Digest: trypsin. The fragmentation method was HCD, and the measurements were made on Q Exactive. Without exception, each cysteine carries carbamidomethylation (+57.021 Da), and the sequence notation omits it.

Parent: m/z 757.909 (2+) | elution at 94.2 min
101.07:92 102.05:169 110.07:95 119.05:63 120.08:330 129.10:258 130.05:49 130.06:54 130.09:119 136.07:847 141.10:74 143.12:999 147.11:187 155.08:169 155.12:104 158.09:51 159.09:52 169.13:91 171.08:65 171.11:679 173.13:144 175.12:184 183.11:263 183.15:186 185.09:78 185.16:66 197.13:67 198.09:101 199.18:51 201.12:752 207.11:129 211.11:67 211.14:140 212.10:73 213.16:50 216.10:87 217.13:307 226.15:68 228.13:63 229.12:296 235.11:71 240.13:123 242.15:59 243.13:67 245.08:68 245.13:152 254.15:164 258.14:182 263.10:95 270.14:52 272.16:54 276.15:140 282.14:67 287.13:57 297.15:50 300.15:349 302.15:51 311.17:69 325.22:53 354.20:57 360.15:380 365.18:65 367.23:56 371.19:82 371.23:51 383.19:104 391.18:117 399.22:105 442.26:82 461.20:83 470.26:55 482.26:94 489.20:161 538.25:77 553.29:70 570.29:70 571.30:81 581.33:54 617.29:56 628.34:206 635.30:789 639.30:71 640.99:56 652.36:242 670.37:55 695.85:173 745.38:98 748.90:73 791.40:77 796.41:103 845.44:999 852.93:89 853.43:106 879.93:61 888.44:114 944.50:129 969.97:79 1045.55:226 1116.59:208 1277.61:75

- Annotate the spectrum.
  147.11 -> y1 +K; 276.15 -> y2 +E; 391.18 -> y3 +D; 538.25 -> y4 +F; 635.30 -> y5 +P; 845.44 -> y7 +PL; 944.50 -> y8 +V; 1045.55 -> y9 +T; 1116.59 -> y10 +A; 171.11 -> b2 +GI; 300.15 -> b3 +E; 399.22 -> b4 +V; 470.26 -> b5 +A; 571.30 -> b6 +T; 670.37 -> b7 +V; 129.10 -> y1-H2O; 130.09 -> y1-NH3; 258.14 -> y2-H2O; 617.29 -> y5-H2O; 282.14 -> b3-H2O; 553.29 -> b6-H2O; 652.36 -> b7-H2O; 143.12 -> a2; 272.16 -> a3; 371.23 -> a4; 442.26 -> a5; 748.90 -> p-H2O^2; 169.13 -> VP-CO internal; 173.13 -> TV-CO internal; 183.11 -> TV-H2O internal; 183.15 -> PL-CO internal; 197.13 -> VP internal; 201.12 -> TV internal; 211.11 -> EV-H2O internal; 211.14 -> PL internal; 217.13 -> PF-CO internal; 229.12 -> EV internal; 235.11 -> FD-CO internal; 243.13 -> IE internal; 245.08 -> DE internal; 245.13 -> PF internal; 263.10 -> FD internal; 360.15 -> PFD internal; 489.20 -> PFDE internal; 570.29 -> PLPFD internal; 102.05 -> immonium E; 120.08 -> immonium F

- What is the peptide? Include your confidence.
  GIEVATVPLPFDEK
Confidence in the match: 99%
Not ruled out: none

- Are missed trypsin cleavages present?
  No, none.

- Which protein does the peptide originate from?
  BTB/POZ domain containing protein (Bm8155, A0A0K0JUX9), residues 444 to 457.

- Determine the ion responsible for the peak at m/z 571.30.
  The peak at m/z 571.30 is b6: the first 6 residues (GIEVAT), charge 1+.